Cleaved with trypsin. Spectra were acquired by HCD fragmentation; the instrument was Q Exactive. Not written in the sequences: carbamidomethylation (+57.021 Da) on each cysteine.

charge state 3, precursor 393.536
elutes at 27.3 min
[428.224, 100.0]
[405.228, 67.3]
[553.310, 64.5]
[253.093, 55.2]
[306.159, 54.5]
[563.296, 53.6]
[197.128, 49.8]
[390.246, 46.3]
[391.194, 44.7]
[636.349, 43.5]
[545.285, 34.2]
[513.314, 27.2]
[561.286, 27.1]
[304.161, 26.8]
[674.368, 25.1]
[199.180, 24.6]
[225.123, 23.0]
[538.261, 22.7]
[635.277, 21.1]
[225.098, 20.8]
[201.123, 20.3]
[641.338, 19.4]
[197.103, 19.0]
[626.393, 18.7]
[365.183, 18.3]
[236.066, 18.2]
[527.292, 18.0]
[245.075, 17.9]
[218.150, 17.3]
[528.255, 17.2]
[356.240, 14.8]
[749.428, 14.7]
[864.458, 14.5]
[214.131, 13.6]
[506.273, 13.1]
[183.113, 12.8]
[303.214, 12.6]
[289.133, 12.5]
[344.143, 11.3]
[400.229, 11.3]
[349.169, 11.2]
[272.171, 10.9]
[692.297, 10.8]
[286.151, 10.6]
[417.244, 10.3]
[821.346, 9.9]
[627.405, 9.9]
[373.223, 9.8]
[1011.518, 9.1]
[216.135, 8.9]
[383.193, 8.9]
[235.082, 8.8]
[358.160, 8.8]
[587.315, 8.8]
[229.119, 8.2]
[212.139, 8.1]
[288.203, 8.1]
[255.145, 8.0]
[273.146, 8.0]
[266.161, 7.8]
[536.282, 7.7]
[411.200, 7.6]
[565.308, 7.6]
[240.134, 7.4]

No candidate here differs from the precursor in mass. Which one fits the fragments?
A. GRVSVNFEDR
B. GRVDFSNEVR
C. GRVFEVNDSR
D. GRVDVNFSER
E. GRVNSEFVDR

Pick D, GRVDVNFSER. Tally of matched b and y ions: 3 for A, 3 for B, 2 for C, 8 for D and 3 for E.

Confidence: 99%
Peaks accounted for:
* 197.103 = b2-NH3
* 214.131 = b2
* 255.145 = b5-H2O 2+
* 286.151 = y2-H2O
* 304.161 = y2
* 391.194 = y3
* 400.229 = a4
* 411.200 = b4-NH3
* 428.224 = b4
* 527.292 = b5
* 538.261 = y4
* 561.286 = y9 2+
* 635.277 = y5-NH3
* 641.338 = b6